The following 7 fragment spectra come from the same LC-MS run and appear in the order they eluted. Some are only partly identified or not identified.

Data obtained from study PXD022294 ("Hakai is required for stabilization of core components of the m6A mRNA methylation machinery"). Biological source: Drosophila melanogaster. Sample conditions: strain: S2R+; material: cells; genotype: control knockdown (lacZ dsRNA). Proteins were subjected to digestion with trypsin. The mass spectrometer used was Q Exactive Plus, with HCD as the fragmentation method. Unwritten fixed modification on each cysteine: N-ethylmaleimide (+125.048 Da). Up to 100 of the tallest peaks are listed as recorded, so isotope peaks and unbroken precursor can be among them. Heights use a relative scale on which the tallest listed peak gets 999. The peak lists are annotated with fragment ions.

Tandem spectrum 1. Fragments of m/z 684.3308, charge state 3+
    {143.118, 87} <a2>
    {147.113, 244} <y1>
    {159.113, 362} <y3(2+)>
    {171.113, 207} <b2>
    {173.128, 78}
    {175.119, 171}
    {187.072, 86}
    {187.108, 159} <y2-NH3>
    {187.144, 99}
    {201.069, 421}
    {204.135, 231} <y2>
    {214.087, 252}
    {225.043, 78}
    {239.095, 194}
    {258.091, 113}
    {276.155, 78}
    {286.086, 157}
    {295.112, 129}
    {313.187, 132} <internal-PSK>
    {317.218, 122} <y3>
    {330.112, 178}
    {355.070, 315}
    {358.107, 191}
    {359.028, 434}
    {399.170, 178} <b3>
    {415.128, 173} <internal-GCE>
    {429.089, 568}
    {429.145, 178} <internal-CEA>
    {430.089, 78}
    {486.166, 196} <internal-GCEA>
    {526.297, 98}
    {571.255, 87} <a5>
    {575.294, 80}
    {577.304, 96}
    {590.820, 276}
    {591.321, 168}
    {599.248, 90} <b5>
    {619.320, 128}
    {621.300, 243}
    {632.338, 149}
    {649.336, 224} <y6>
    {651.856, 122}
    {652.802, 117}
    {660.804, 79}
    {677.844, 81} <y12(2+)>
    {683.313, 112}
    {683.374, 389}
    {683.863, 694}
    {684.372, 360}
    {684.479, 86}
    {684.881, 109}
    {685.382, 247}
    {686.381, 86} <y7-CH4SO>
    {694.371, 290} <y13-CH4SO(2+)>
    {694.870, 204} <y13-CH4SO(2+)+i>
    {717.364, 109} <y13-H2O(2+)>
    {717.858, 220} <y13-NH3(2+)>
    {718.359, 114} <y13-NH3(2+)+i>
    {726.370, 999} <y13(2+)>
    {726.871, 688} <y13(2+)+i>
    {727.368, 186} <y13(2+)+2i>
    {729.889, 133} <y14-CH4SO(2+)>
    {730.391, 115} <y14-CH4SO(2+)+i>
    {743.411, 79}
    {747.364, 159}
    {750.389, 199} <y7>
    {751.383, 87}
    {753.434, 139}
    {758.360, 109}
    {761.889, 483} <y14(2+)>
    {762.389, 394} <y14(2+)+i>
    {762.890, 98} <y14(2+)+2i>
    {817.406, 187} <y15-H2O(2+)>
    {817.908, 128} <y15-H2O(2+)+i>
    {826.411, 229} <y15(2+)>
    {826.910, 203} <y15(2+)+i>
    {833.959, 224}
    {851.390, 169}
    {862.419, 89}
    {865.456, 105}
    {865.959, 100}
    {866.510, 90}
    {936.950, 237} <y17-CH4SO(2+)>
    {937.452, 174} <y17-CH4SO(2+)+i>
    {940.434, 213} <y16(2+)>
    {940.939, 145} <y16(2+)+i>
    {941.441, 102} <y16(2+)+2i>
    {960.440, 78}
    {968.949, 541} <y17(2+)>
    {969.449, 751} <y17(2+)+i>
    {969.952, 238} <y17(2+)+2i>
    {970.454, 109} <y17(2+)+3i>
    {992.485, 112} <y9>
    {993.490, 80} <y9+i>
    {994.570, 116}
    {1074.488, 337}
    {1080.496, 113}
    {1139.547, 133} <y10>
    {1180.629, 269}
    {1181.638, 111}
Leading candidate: IGCEAPSKFNQTGQM[+15.9949]LGK isolated at M+1
Confidence: very strong
Residues whose order the peaks leave open: S7-K8, N10-Q11, G13-M15

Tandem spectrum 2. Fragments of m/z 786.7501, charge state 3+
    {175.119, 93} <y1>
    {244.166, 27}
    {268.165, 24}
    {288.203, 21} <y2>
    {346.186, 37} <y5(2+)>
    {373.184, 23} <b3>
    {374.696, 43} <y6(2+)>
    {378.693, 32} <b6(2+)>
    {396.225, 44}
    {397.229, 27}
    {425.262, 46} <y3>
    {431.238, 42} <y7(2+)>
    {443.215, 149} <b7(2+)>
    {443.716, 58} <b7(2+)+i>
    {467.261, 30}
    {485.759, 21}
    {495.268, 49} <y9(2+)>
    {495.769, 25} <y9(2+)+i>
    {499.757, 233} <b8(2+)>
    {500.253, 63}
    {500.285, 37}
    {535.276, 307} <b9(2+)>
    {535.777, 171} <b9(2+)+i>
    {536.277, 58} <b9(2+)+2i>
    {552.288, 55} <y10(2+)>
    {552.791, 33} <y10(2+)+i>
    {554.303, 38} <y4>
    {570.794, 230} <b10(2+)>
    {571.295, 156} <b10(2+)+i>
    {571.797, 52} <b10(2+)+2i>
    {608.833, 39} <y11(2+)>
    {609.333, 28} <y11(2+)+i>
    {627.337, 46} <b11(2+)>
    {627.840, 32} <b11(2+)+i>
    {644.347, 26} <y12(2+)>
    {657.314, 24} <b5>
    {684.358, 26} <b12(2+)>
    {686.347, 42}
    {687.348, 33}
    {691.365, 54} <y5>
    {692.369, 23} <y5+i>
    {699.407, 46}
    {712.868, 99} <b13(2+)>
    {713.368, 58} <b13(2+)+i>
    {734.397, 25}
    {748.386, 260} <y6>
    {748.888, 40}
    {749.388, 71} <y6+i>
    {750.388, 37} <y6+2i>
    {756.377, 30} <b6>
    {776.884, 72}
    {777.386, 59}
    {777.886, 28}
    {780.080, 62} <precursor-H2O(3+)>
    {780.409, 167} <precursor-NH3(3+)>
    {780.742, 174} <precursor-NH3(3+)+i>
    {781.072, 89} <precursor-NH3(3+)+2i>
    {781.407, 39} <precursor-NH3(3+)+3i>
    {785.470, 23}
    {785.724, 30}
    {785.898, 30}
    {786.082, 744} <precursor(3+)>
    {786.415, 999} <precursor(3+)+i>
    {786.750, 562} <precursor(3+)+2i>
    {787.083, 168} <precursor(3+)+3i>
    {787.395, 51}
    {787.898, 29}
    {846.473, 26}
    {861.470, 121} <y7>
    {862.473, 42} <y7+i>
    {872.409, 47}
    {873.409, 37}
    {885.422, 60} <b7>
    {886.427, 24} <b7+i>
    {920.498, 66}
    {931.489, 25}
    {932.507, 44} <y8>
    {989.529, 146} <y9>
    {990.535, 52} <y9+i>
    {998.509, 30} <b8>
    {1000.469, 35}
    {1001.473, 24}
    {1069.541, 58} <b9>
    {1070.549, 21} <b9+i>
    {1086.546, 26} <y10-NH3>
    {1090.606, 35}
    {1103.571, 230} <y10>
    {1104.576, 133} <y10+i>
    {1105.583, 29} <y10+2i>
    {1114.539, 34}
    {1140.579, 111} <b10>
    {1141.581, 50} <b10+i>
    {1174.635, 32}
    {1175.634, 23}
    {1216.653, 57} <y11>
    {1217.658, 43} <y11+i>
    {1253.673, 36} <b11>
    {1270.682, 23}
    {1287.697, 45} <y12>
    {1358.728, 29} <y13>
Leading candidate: TRDHFVELAAINGALGHEHIR isolated at M+2
Confidence: very strong
Residues whose order the peaks leave open: T1-D3, H4-F5

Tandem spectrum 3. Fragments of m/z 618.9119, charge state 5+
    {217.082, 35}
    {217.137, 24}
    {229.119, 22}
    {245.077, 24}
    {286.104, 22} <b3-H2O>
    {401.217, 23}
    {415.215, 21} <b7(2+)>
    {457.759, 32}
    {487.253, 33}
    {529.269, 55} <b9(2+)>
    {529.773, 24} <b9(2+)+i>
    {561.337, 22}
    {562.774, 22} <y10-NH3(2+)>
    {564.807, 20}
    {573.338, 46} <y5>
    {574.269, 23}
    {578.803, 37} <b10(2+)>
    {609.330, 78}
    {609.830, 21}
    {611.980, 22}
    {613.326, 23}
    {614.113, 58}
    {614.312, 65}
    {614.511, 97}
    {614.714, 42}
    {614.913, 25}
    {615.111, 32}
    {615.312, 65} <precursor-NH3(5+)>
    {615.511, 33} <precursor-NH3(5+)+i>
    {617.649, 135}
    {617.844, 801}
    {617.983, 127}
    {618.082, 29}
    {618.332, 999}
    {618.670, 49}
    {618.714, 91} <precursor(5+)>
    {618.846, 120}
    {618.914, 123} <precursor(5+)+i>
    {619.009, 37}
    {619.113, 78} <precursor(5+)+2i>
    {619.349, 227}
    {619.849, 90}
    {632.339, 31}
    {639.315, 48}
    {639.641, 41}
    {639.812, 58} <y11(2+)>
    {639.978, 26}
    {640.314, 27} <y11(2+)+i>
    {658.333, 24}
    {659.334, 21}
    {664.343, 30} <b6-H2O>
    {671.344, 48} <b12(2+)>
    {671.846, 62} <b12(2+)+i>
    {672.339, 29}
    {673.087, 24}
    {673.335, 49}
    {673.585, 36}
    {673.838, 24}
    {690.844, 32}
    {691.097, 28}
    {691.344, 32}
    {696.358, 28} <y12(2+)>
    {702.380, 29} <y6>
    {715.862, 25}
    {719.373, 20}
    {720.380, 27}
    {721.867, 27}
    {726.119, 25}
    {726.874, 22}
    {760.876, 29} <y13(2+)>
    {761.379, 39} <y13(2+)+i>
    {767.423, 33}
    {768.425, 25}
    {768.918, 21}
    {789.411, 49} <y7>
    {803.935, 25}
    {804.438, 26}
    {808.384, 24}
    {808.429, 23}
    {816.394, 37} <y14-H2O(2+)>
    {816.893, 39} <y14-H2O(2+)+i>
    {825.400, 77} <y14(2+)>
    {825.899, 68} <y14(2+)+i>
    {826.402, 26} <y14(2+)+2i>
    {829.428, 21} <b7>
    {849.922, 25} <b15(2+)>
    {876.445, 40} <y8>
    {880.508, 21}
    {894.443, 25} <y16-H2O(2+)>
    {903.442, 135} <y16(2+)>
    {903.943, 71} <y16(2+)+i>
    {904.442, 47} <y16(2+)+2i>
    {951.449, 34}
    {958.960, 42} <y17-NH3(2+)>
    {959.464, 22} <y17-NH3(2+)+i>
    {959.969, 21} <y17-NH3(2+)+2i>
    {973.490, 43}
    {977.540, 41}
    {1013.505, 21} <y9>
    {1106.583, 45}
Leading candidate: STDIKHFIDVQGVEELHQHSSEGQQLK isolated at M+1
Confidence: very strong
Residues whose order the peaks leave open: S1-F7, I8-D9, H17-Q18, G23-K27

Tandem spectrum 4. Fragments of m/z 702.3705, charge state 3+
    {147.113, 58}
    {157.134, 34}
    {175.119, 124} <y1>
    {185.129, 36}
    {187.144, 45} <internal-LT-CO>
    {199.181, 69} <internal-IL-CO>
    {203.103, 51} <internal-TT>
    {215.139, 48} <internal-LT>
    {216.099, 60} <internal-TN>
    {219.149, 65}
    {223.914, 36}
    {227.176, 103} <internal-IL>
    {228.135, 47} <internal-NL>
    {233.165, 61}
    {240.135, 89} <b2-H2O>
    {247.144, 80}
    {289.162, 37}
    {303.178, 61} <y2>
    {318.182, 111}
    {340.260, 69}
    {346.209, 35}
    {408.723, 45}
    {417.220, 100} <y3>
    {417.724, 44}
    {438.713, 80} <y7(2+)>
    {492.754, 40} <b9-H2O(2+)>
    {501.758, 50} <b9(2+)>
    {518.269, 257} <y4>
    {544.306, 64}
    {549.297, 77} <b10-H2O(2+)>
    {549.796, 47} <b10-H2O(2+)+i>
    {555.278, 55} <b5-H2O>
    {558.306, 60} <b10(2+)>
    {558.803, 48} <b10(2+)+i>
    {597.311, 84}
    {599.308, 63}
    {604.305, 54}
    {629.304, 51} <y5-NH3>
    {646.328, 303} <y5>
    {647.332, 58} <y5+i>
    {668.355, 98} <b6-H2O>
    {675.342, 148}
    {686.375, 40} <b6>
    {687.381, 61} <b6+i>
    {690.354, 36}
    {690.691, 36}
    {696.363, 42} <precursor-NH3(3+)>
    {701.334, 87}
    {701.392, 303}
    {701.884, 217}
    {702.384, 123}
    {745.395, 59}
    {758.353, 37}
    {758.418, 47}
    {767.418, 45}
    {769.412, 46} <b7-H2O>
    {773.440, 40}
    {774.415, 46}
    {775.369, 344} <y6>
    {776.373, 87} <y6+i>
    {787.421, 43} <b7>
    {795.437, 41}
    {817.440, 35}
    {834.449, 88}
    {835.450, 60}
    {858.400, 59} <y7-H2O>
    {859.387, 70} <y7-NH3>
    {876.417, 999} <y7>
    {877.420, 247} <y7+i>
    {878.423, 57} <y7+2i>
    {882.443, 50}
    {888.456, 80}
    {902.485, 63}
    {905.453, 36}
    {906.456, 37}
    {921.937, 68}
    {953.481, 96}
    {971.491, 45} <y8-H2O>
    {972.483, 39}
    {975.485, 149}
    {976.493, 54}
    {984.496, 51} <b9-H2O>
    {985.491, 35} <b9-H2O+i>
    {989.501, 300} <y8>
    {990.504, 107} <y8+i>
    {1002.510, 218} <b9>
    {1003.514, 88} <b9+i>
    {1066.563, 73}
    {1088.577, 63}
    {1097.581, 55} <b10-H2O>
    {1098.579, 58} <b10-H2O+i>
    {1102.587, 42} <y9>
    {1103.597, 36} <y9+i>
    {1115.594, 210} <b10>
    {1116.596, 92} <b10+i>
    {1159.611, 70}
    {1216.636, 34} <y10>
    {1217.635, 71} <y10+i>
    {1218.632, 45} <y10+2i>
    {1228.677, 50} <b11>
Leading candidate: EKSDILTTNLLTEQTNQR isolated at M+1
Confidence: very strong
Residues whose order the peaks leave open: E1-L6

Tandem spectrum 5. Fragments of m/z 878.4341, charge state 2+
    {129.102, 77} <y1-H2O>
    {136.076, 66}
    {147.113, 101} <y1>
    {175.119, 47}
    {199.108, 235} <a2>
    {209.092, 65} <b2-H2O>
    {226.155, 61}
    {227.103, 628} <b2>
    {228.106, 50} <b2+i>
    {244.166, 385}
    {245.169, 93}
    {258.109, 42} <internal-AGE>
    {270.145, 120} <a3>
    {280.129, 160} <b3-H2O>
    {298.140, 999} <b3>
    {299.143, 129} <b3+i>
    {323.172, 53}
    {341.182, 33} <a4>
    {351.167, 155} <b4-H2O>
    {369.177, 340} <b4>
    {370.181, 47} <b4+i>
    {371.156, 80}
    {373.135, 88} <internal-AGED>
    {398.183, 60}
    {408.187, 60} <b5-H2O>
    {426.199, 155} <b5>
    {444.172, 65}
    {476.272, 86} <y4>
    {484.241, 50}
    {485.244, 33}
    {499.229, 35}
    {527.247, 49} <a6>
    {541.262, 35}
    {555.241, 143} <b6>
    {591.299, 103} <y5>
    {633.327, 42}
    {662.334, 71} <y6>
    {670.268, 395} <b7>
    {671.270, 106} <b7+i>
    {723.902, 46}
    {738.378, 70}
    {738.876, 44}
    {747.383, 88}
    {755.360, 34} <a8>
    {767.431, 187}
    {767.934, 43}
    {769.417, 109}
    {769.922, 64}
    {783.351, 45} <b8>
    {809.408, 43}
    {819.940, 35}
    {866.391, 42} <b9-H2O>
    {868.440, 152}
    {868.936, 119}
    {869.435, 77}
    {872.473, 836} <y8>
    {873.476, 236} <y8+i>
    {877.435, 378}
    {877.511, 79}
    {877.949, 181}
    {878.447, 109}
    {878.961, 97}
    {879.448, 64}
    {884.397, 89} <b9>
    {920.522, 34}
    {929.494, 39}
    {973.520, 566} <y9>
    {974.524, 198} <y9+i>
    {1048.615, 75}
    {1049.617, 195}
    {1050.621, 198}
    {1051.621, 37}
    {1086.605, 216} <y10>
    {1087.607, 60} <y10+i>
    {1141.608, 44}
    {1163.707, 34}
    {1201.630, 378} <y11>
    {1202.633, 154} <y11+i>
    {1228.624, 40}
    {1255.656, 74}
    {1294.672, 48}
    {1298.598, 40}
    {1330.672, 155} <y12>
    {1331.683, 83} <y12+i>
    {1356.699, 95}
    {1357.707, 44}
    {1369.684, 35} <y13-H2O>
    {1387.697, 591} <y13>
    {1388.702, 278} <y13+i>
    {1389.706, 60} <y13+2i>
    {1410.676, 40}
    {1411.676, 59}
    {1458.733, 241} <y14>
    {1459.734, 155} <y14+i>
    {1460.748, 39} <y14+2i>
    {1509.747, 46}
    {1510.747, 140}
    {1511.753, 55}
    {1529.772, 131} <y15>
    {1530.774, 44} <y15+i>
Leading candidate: [+26.0157]-EAAAGEDITPLADESIK
Confidence: strong
Residues whose order the peaks leave open: E1-A2, P10-L11, E14-I16

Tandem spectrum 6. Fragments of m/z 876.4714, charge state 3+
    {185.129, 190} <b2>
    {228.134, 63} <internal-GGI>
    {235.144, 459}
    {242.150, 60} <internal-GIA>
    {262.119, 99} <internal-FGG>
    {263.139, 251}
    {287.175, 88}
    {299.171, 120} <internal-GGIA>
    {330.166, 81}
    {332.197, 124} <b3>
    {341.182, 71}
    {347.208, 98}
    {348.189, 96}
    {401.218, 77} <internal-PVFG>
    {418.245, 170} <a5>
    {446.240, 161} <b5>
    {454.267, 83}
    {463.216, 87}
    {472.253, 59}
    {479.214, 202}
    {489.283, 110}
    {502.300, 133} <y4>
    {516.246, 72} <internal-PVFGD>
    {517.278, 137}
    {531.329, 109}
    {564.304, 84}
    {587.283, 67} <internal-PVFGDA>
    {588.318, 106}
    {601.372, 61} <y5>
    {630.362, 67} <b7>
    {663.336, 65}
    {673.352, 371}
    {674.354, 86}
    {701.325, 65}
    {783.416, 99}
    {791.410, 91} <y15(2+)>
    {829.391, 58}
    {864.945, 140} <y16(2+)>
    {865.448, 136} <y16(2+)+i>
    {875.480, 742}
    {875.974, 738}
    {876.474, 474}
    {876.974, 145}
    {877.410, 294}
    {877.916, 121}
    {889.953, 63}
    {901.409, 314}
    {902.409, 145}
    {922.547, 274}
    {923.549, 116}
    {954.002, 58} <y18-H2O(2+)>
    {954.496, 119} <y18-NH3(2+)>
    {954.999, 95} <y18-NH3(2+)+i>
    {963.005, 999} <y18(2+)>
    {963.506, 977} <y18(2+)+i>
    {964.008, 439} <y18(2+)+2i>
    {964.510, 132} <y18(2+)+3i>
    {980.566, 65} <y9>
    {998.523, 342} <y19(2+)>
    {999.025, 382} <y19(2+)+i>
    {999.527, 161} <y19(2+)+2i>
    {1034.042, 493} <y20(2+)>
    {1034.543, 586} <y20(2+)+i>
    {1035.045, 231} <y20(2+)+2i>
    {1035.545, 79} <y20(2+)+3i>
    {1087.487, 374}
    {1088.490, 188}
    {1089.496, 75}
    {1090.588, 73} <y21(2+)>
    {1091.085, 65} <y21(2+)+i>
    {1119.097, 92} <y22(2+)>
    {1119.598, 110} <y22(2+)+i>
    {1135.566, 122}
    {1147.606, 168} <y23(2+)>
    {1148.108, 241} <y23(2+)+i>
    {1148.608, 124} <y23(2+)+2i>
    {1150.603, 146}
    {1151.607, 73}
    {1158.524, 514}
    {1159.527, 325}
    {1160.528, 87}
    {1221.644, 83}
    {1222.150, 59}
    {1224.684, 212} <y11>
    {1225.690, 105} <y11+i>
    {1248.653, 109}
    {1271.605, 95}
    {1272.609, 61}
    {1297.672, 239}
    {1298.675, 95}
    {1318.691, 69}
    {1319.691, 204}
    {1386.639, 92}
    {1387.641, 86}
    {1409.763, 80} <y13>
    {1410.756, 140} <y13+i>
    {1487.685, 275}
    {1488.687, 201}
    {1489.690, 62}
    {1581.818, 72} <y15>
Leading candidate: LAFGGIAAPVFGDANPFGGHKVNLQK isolated at M+2
Confidence: very strong
Residues whose order the peaks leave open: L1-A2, P9-V10, G12-D13, A14-N15, P16-F17, G18-K21, N23-K26

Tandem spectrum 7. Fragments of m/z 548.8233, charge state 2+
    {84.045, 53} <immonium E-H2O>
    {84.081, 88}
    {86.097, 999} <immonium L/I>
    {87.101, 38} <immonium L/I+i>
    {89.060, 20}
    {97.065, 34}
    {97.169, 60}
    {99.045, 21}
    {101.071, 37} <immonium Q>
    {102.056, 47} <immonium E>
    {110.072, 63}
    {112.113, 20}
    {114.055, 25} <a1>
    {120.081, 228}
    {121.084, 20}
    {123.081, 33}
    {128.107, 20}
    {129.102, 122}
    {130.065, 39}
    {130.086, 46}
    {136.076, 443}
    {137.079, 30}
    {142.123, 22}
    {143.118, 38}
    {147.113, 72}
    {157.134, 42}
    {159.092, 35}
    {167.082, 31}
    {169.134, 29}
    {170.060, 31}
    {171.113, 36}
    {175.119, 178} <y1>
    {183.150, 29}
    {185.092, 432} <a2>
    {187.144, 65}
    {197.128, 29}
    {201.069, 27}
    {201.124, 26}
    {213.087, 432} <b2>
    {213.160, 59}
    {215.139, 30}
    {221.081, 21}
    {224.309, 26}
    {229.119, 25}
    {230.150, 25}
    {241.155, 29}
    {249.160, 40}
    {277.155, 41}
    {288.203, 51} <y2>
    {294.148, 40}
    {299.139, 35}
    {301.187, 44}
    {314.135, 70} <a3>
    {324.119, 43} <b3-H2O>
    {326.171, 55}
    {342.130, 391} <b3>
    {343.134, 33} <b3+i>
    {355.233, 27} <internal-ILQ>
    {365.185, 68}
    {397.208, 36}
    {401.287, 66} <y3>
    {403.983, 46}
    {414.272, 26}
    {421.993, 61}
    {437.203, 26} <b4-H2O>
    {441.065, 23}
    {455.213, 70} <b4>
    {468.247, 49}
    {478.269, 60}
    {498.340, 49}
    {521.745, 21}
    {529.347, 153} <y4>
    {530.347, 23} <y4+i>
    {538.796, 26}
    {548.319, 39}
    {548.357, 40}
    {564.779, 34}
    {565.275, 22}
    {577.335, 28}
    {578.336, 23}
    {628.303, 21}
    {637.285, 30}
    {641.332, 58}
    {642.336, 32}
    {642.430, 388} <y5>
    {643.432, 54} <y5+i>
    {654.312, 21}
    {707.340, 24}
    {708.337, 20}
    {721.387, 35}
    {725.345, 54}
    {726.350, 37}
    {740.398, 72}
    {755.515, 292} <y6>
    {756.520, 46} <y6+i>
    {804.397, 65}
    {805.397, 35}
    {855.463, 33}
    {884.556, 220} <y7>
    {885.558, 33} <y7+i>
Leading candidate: [+26.0157]-DAEILQLIR
Confidence: moderate